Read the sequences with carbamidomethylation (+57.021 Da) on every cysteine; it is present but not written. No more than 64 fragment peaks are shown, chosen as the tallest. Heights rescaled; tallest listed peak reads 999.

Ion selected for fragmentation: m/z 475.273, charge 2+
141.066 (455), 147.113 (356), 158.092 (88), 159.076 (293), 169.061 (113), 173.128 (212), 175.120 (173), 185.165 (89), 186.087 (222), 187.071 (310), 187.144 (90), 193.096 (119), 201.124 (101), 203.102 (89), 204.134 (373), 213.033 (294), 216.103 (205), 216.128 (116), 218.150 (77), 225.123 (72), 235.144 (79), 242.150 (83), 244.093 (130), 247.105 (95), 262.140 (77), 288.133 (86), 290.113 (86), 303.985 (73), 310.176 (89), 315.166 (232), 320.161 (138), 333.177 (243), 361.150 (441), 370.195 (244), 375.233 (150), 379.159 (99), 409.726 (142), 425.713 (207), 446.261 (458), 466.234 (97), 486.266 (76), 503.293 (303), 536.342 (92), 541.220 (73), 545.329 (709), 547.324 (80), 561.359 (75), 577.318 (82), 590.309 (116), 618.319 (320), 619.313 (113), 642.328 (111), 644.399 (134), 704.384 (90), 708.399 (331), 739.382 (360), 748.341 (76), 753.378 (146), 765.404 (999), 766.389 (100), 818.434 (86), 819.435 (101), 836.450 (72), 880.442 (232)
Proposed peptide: IQM[Oxidation]TLTVK, probability 90%
Elemental formula: C41H76N10O13S | Monoisotopic mass: 948.5314 Da | Intensity explained: 12% | Backbone bonds with an ion: 4 of 7 | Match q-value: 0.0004 | Source protein: 1-phosphatidylinositol 4,5-bisphosphate phosphodiesterase gamma (PLCG2, A0AAA9S613) | Protein positions: 1114-1121 | Protein's organism: Bos taurus | Neutral mass: 948.531 Da
What each peak is: 147.11 y1; 225.12 b2-NH3; 242.15 b2; 409.73 y7-H2O 2+; 561.36 y5; 644.40 y6-CH4SO; 708.40 y6; 818.43 y7-H2O; 819.44 y7-NH3; 836.45 y7

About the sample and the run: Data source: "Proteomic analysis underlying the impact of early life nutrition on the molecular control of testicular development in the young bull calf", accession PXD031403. organism=Bos taurus. Experimental condition: material: testes parenchyma. Proteins were subjected to digestion with trypsin. These are HCD spectra acquired on Q Exactive.